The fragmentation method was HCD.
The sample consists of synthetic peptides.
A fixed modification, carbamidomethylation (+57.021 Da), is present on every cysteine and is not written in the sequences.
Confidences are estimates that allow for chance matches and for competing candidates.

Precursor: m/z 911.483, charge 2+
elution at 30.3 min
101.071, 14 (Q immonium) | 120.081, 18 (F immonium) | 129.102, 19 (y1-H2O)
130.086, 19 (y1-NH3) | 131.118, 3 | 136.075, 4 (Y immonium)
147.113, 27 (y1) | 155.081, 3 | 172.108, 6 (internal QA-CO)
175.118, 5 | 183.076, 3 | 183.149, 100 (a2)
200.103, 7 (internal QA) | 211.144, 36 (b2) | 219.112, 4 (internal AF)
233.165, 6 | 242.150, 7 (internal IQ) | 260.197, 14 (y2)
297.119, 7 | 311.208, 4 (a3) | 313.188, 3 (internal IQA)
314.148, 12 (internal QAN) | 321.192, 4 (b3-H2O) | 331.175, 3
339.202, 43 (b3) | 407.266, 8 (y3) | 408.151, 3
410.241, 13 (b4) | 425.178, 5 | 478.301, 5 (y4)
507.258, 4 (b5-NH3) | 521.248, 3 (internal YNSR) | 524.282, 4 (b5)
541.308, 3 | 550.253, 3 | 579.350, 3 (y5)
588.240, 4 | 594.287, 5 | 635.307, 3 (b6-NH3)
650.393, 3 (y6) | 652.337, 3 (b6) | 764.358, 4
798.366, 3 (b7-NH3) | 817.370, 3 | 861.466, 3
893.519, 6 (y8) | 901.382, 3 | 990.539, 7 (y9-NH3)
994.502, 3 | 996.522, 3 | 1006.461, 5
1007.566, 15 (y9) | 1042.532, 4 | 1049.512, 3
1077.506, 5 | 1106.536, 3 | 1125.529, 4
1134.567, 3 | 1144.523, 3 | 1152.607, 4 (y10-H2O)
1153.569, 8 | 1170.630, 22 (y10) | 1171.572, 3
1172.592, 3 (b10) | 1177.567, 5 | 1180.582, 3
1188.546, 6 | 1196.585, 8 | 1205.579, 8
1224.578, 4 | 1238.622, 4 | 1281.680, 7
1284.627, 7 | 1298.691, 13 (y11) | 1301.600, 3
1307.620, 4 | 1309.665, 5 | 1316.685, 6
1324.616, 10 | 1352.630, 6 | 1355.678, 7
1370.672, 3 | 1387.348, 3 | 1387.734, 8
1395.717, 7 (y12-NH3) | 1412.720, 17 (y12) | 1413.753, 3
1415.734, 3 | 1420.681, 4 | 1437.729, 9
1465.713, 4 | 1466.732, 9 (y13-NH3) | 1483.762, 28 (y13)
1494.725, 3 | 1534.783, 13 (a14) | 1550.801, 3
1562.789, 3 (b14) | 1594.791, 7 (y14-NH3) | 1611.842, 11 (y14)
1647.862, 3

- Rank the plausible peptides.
  PIQANQYNSRATAFIK (99%)

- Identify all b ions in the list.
  b2, b3, b4, b5, b6, b10 and b14.

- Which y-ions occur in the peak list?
  y1, y2, y3, y4, y5, y6, y8, y9, y10, y11, y12, y13 and y14.

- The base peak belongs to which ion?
  Peak at m/z 183.149, assigned a2: the first 2 residues (PI), charge 1+, minus CO.

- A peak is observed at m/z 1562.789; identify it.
  For m/z 1562.789, the assignment is b14: the first 14 residues (PIQANQYNSRATAF), charge 1+.